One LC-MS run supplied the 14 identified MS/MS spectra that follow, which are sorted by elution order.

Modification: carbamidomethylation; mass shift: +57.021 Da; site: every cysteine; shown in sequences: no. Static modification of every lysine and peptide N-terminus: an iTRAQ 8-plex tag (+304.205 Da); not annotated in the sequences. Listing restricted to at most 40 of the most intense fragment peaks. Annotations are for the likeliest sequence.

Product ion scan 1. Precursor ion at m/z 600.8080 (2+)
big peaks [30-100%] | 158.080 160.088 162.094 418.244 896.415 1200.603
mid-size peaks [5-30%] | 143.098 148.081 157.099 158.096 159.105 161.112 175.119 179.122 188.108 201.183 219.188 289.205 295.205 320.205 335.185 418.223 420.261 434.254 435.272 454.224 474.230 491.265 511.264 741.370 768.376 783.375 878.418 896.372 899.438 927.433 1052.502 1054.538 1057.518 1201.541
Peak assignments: {"175.12": "y_1 +R", "418.24": "y_4 +GSV", "434.25": "b_1 +E", "783.38": "b_4 +SFD", "927.43": "b_6 +GS", "899.44": "a_6"}
Top candidate: ESFDGSVR
Probability: 90%
Elemental formula: C44[13C]7H81N14[15N]O18 | Residues the ladder does not order: S2-D4, G5-S6

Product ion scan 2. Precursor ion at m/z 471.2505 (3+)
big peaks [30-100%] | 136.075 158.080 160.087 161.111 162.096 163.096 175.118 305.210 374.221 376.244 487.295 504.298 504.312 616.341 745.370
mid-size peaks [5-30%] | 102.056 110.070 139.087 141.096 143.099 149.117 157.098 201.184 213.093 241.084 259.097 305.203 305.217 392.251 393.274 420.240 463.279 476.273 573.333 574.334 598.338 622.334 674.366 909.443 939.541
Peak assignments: {"175.12": "y_1 +R", "374.22": "y_3 +AQ", "487.30": "y_4 +I", "616.34": "y_5 +E", "745.37": "y_6 +E", "376.24": "b_1 +A", "504.31": "b_2 +Q", "598.34": "y_5-H2O", "136.08": "immonium Y", "305.21": "cleaved tag"}
Top candidate: AQYEEIAQR
Probability: 99%
Elemental formula: C54[13C]7H98N17[15N]O20 | Residues the ladder does not order: A7-Q8

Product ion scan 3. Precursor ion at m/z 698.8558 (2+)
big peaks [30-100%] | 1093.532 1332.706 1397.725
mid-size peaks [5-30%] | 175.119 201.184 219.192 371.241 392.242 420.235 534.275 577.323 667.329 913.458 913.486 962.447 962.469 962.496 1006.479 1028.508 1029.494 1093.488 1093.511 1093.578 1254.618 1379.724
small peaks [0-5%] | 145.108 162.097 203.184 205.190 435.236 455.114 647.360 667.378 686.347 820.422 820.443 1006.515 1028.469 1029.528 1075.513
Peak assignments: {"175.12": "y_1 +R", "435.24": "y_3 +IM[Oxidation]", "420.24": "b_1 +D", "534.28": "b_2 +N", "647.36": "b_3 +L", "962.47": "b_6 +AED", "392.24": "a_1"}
Top candidate: DNLAEDIM[Oxidation]R
Probability: 90%
Elemental formula: C50[13C]7H97N16[15N]O21S | Residues the ladder does not order: A4-D6, I7-M8

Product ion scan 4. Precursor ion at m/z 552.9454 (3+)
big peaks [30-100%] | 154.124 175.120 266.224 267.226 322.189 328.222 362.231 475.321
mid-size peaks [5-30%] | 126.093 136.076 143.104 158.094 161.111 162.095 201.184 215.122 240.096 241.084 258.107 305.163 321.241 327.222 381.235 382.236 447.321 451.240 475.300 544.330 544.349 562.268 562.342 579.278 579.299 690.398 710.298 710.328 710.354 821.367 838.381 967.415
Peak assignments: {"175.12": "y_1 +R", "322.19": "y_2 +F", "579.30": "y_4 +QE", "710.33": "y_5 +M", "838.38": "y_6 +Q", "967.42": "y_7 +E", "362.23": "b_1 +G", "475.32": "b_2 +I", "562.34": "b_3 +S", "690.40": "b_4 +Q", "158.09": "y_1-NH3", "305.16": "y_2-NH3", "562.27": "y_4-NH3", "821.37": "y_6-NH3", "544.33": "b_3-H2O", "447.32": "a_2", "240.10": "QE-H2O internal", "258.11": "QE internal"}
Top candidate: GISQEQMQEFR
Probability: 99%
Elemental formula: C63[13C]7H113N20[15N]O23S | Residues the ladder does not order: Q8-E9

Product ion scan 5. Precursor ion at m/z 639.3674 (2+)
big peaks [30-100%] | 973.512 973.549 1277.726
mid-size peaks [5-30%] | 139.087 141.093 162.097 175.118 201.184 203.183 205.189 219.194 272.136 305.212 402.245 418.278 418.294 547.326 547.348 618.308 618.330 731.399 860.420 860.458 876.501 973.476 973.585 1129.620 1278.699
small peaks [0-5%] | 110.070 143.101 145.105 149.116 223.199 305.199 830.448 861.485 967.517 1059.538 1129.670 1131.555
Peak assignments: {"175.12": "y_1 +R", "402.25": "y_3 +LN", "618.33": "y_5 +SE", "731.40": "y_6 +I", "860.46": "y_7 +E", "418.29": "b_1 +I", "547.35": "b_2 +E", "876.50": "b_5 +ISE", "272.14": "y_2-NH3", "305.21": "cleaved tag"}
Top candidate: IEISELNR
Probability: 99%
Elemental formula: C48[13C]7H96N15[15N]O18 | Residues the ladder does not order: S4-E5, L6-N7

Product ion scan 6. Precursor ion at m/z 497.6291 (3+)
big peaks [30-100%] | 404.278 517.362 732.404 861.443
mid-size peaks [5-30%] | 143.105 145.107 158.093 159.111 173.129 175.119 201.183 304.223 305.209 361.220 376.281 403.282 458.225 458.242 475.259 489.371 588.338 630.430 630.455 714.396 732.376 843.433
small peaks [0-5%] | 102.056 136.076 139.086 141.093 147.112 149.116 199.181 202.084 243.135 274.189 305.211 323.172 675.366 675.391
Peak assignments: {"175.12": "y_1 +R", "274.19": "y_2 +V", "361.22": "y_3 +S", "475.26": "y_4 +N", "588.34": "y_5 +I", "675.37": "y_6 +S", "732.40": "y_7 +G", "861.44": "y_8 +E", "404.28": "b_1 +V", "517.36": "b_2 +L", "630.46": "b_3 +I", "158.09": "y_1-NH3", "458.24": "y_4-NH3", "714.40": "y_7-H2O", "843.43": "y_8-H2O", "376.28": "a_1", "489.37": "a_2", "202.08": "NS internal", "243.14": "IE internal", "102.06": "immonium E", "305.21": "cleaved tag"}
Top candidate: VLIEGSINSVR
Probability: 99%
Elemental formula: C58[13C]7H115N18[15N]O20 | Residues the ladder does not order: none

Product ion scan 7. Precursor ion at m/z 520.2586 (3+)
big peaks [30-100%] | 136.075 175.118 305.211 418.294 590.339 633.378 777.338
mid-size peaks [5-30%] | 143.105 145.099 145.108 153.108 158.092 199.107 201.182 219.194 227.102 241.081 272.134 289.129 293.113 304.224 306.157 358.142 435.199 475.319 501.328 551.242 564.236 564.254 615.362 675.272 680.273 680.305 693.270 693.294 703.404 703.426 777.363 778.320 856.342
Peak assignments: {"175.12": "y_1 +R", "306.16": "y_2 +M", "435.20": "y_3 +E", "564.24": "y_4 +E", "693.29": "y_5 +E", "856.34": "y_6 +Y", "418.29": "b_1 +L", "475.32": "b_2 +G", "590.34": "b_3 +D", "703.43": "b_4 +L", "158.09": "y_1-NH3", "289.13": "y_2-NH3", "675.27": "y_5-H2O", "293.11": "YE internal", "136.08": "immonium Y", "305.21": "cleaved tag"}
Top candidate: LGDLYEEEMR
Probability: 99%
Elemental formula: C60[13C]7H107N16[15N]O23S | Residues the ladder does not order: none

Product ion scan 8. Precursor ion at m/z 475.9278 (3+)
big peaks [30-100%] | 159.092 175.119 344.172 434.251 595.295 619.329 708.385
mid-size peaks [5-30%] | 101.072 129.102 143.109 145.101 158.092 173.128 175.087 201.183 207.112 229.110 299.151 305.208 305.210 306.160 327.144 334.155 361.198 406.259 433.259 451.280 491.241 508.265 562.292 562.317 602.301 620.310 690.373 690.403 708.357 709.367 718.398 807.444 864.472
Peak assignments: {"175.12": "y_1 +R", "361.20": "y_2 +W", "508.27": "y_3 +F", "595.30": "y_4 +S", "708.39": "y_5 +L", "807.44": "y_6 +V", "864.47": "y_7 +G", "434.25": "b_1 +E", "562.32": "b_2 +Q", "619.33": "b_3 +G", "718.40": "b_4 +V", "158.09": "y_1-NH3", "344.17": "y_2-NH3", "491.24": "y_3-NH3", "690.37": "y_5-H2O", "602.30": "b_3-NH3", "406.26": "a_1", "690.40": "a_4", "306.16": "FW-CO internal", "334.16": "FW internal", "101.07": "immonium Q", "159.09": "immonium W", "305.21": "cleaved tag"}
Top candidate: EQGVLSFWR
Probability: 99%
Elemental formula: C59[13C]7H100N17[15N]O17 | Residues the ladder does not order: none

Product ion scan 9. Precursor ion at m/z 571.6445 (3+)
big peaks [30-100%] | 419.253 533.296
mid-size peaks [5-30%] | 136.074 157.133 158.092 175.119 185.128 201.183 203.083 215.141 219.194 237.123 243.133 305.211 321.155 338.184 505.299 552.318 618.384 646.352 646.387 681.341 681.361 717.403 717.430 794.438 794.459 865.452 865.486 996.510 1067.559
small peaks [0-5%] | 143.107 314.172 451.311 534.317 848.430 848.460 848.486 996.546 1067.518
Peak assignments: {"175.12": "y_1 +R", "338.18": "y_2 +Y", "552.32": "y_4 +LT", "681.36": "y_5 +E", "794.44": "y_6 +L", "865.49": "y_7 +A", "996.51": "y_8 +M", "1067.56": "y_9 +A", "419.25": "b_1 +N", "533.30": "b_2 +N", "646.39": "b_3 +I", "717.43": "b_4 +A", "848.46": "b_5 +M", "158.09": "y_1-NH3", "321.16": "y_2-NH3", "505.30": "a_2", "618.38": "a_3", "157.13": "IA-CO internal", "185.13": "IA internal", "203.08": "AM internal", "215.14": "LT internal", "243.13": "LE internal", "314.17": "ALE internal", "136.07": "immonium Y"}
Top candidate: NNIAMALELTYR
Probability: 99%
Elemental formula: C68[13C]7H125N20[15N]O22S | Residues the ladder does not order: L9-T10

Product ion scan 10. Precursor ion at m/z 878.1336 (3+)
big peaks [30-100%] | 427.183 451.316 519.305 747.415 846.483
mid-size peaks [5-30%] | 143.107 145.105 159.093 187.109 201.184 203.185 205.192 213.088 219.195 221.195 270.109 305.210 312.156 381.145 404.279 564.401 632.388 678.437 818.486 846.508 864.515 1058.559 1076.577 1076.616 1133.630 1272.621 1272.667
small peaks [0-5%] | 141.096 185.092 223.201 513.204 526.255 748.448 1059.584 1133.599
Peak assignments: {"451.32": "y_1 +K", "564.40": "y_2 +L", "678.44": "y_3 +N", "864.52": "y_4 +W", "1076.62": "y_6 +PD", "1133.63": "y_7 +G", "404.28": "b_1 +V", "519.31": "b_2 +D", "632.39": "b_3 +I", "747.42": "b_4 +D", "846.48": "b_5 +V", "1058.56": "b_7 +PD", "1272.67": "b_9 +VD", "846.51": "y_4-H2O", "1059.58": "y_6-NH3", "818.49": "a_5", "270.11": "GPD internal", "312.16": "DVP internal", "427.18": "DVPD internal", "513.20": "PDWN internal", "159.09": "immonium W", "305.21": "cleaved tag"}
Top candidate: VDIDVPDVDVQGPDWNLK
Probability: 99%
Elemental formula: C104[13C]14H186N28[15N]2O37 | Residues the ladder does not order: P6-D7, V8-D9, V10-Q11, P13-D14

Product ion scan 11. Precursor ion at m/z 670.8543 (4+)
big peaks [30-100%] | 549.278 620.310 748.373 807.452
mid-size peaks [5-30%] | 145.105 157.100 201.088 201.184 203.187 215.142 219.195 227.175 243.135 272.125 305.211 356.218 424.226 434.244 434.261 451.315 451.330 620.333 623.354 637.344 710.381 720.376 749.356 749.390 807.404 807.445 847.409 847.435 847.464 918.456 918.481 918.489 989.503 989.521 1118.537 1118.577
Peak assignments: {"451.32": "y_1 +K", "623.35": "y_3 +GD", "710.38": "y_4 +S", "807.45": "y_5 +P", "434.26": "b_1 +E", "549.28": "b_2 +D", "620.31": "b_3 +A", "748.37": "b_4 +Q", "847.44": "b_5 +V", "918.48": "b_6 +A", "989.52": "b_7 +A", "1118.58": "b_8 +E", "720.38": "a_4", "227.18": "IL internal", "356.22": "EIL internal", "305.21": "cleaved tag"}
Top candidate: EDAQVAAEILEIADTPSGDK
Probability: 99%
Elemental formula: C101[13C]14H190N28[15N]2O42 | Residues the ladder does not order: I9-T15, G18-D19

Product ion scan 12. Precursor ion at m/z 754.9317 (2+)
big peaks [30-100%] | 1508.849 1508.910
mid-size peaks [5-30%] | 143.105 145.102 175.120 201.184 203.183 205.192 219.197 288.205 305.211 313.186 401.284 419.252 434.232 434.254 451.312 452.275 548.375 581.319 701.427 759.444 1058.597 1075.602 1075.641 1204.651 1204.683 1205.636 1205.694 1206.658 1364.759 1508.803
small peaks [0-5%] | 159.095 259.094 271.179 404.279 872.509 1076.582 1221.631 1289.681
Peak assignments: {"175.12": "y_1 +R", "288.21": "y_2 +L", "1075.60": "y_9", "434.25": "b_1 +E", "581.32": "b_2 +F", "271.18": "y_2-NH3", "1058.60": "y_9-NH3", "1508.85": "precursor", "305.21": "cleaved tag"}
Top candidate: EFVEAVLELR
Probability: 90%
Elemental formula: C62[13C]7H113N16[15N]O20 | Residues the ladder does not order: V3-E8

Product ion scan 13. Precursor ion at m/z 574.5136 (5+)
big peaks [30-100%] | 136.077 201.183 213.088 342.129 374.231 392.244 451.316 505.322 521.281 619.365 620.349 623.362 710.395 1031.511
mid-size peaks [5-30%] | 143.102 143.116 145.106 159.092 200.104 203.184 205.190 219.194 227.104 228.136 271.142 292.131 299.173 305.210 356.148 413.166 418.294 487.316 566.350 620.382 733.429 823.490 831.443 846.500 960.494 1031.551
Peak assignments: {"451.32": "y_1 +K", "566.35": "y_2 +D", "623.36": "y_3 +G", "710.40": "y_4 +S", "823.49": "y_5 +L", "392.24": "b_1 +S", "505.32": "b_2 +I", "619.37": "b_3 +N", "831.44": "b_5 +PD", "960.49": "b_6 +E", "1031.55": "b_7 +A", "487.32": "b_2-H2O", "200.10": "QA internal", "213.09": "PD internal", "299.17": "AVQ internal", "342.13": "PDE internal", "413.17": "PDEA internal", "136.08": "immonium Y", "305.21": "cleaved tag"}
Top candidate: SINPDEAVAYGAAVQAAILSGDK
Probability: 99%
Elemental formula: C112[13C]14H206N32[15N]2O41 | Residues the ladder does not order: P4-D5, V8-I18

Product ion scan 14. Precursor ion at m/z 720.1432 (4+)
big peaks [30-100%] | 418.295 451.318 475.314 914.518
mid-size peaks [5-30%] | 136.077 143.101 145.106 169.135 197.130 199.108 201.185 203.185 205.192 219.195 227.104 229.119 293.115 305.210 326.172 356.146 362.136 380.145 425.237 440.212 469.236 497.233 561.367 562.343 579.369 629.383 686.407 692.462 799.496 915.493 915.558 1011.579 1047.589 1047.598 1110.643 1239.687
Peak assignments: {"451.32": "y_1 +K", "579.37": "y_2 +Q", "692.46": "y_3 +L", "1047.60": "y_6 +PEE", "418.30": "b_1 +L", "475.31": "b_2 +G", "629.38": "b_4 +PG", "686.41": "b_5 +G", "799.50": "b_6 +L", "914.52": "b_7 +D", "1011.58": "b_8 +P", "1110.64": "b_9 +V", "1239.69": "b_10 +E", "561.37": "y_2-H2O", "562.34": "y_2-NH3", "169.14": "PV-CO internal", "197.13": "PV internal", "199.11": "PE-CO internal", "227.10": "PE internal", "229.12": "LD internal", "326.17": "LDP internal", "356.15": "PEE internal", "362.14": "YES-H2O internal", "380.15": "YES internal", "425.24": "LDPV internal", "440.21": "PGGLD internal", "136.08": "immonium Y", "305.21": "cleaved tag"}
Top candidate: LGPGGLDPVEVYESLPEELQK
Probability: 99%
Elemental formula: C116[13C]14H209N29[15N]2O41 | Residues the ladder does not order: P3-G4, V11-L15, P16-E18

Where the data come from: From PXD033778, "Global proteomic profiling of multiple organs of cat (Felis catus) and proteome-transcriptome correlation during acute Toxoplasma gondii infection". Sample species: Felis catus. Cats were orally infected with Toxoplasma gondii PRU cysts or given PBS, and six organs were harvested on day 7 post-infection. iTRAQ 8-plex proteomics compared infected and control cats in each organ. Sample details: time: 7 days post-infection. Proteolytic enzyme: trypsin. For these measurements the instrument was TripleTOF 5600.